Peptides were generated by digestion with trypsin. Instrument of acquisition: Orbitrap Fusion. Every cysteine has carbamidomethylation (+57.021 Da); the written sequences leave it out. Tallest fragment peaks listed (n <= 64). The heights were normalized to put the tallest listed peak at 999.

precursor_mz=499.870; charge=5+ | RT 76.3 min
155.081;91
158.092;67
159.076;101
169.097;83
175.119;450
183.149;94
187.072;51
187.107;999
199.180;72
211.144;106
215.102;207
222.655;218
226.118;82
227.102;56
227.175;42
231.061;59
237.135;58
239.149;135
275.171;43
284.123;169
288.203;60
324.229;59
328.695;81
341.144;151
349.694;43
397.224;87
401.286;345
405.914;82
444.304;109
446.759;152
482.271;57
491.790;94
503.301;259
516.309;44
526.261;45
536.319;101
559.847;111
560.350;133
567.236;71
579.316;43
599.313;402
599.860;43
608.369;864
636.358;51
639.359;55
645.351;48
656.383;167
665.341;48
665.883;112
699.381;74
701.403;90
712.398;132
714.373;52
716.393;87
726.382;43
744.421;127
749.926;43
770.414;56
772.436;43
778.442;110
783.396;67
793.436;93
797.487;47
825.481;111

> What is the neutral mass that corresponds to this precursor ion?
The value is 2494.314 Da, the product of (m/z − 1.00728) and 5.

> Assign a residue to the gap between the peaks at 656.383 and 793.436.
Gap 137.053: histidine (H), residue mass 137.059.

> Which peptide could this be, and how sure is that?
DVTGVKNPEGPADPLIVHPDIRR - 0.99

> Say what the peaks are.
175.119  y_1
444.304  y_3
222.655  y_3++
656.383  y_5
328.695  y_5++
793.436  y_6
397.224  y_6++
446.759  y_7++
503.301  y_8++
559.847  y_9++
608.369  y_10++
405.914  y_10+++
665.883  y_11++
701.403  y_12++
749.926  y_13++
778.442  y_14++
215.102  b_2
714.373  b_7
158.092  y_1-NH3
639.359  y_5-NH3
599.860  y_10-NH3++
187.107  a_2
155.081  internal GP
159.076  internal TG
169.097  internal PA
183.149  internal PL-CO
187.072  internal EG
199.180  internal LI-CO
211.144  internal PL
226.118  internal GPA
227.102  internal PE
227.175  internal LI
237.135  internal VH
284.123  internal PEG
324.229  internal PLI
341.144  internal NPE
482.271  internal PDIR
567.236  internal PEGPAD
560.350  y_9++ isotope

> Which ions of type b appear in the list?
b2 and b7.